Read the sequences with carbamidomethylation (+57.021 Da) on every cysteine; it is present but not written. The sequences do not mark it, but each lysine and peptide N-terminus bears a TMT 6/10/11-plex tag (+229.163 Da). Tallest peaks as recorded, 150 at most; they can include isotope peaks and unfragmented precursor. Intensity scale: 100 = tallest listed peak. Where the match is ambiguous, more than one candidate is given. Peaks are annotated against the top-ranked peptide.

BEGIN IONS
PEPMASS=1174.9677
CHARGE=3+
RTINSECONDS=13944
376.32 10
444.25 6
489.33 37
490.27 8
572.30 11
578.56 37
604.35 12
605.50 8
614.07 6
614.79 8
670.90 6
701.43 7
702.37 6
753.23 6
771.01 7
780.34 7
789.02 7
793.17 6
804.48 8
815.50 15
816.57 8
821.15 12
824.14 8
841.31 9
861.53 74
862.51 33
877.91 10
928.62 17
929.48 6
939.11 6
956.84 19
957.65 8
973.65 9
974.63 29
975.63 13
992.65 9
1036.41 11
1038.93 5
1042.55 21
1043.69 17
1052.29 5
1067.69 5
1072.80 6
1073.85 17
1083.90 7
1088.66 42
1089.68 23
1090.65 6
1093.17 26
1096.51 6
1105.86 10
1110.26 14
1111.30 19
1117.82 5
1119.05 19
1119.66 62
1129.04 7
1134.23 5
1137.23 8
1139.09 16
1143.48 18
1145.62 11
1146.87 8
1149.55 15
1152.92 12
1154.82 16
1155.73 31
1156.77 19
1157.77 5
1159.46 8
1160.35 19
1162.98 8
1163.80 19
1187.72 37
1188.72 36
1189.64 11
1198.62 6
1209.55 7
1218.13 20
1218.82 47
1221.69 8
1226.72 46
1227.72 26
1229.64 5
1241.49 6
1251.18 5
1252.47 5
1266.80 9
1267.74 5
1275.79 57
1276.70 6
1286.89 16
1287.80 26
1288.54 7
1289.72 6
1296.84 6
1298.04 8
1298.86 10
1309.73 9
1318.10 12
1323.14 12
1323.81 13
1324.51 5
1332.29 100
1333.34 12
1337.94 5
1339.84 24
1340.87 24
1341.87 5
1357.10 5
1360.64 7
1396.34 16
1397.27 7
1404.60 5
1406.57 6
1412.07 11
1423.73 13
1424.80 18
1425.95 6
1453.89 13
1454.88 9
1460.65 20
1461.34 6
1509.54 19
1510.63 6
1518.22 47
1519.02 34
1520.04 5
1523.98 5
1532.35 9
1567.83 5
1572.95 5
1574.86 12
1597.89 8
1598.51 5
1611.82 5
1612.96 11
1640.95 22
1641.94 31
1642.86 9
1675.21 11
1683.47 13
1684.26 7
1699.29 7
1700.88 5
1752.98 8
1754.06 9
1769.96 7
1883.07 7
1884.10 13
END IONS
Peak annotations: 376.32 = y1 | 444.25 = b2 | 489.33 = y2 | 490.27 = y2 iso1 | 572.30 = b3 | 578.56 = b8(2+) | 604.35 = y3 | 701.43 = b4 | 804.48 = y5 | 815.50 = b5 | 816.57 = b5 iso1 | 821.15 = y13(2+) | 861.53 = y6 | 862.51 = y6 iso1 | 928.62 = b6 | 929.48 = b6 iso1 | 956.84 = y16(2+) | 974.63 = y7 | 975.63 = y7 iso1 | 1042.55 = b7 | 1043.69 = b7 iso1 | 1088.66 = y8 | 1089.68 = y8 iso1 | 1110.26 = b19-H2O(2+) | 1119.05 = b19(2+) | 1155.73 = b8 | 1156.77 = b8 iso1 | 1187.72 = y9 | 1218.13 = b21(2+) | 1226.72 = b9 | 1227.72 = b9 iso1 | 1286.89 = y10 | 1339.84 = b10 | 1340.87 = b10 iso1 | 1412.07 = y25(2+) | 1423.73 = y11 | 1453.89 = b11 | 1454.88 = b11 iso1 | 1460.65 = b26(2+) | 1518.22 = b27(2+) | 1640.95 = y13 | 1752.98 = b15-NH3 | 1769.96 = b15 | 1883.07 = b16
Top candidate: TIQENLNLALNSASAIGCHVVNIGAEDLK
Confidence in the match: confident, 99%
Mods: only the fixed ones
Molecular formula: C146[13C]8H258N40[15N]2O49S
Precursor mass error: -3.0 ppm
Share of listed intensity explained: 42%
Termini: one end was not made by the enzyme

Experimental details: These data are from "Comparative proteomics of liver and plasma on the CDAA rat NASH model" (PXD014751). The sample material stems from Rattus norvegicus. Sample details: strain: Han Wistar (RjHan:WI); time: 12 weeks on diet; diet: CDAA and CSAA animals mixed in one TMT plex. The protein sample was treated with trypsin for digestion. The peptide ions were fragmented by CID; the mass spectrometer was Orbitrap Fusion Lumos. Expect fragment mass errors of up to 0.5 m/z.